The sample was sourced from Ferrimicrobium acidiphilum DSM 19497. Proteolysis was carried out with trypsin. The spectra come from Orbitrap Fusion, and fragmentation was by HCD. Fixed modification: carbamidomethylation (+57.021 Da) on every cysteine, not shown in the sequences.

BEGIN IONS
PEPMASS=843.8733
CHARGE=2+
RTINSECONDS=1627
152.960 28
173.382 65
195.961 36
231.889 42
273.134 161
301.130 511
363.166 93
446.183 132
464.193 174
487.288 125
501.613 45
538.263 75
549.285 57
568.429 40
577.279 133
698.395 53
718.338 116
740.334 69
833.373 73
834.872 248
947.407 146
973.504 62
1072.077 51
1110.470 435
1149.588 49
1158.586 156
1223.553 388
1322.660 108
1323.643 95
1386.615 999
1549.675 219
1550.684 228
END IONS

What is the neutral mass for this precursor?
1685.732 Da [(m/z − 1.00728) × 2].

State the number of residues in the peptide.
Number of residues: 13.

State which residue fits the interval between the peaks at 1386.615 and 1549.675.
Observed difference: 163.060. Matching residue: tyrosine (Y). Residue mass: 163.063.

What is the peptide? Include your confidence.
#1 HYYLYNDVEEGER (0.99)

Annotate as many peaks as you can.
718.34: y6
947.41: y8
1110.47: y9
1223.55: y10
1386.62: y11
1549.68: y12
301.13: b2
464.19: b3
577.28: b4
740.33: b5
446.18: b3-H2O
273.13: a2
549.29: a4
834.87: precursor-H2O++
1550.68: y12 iso1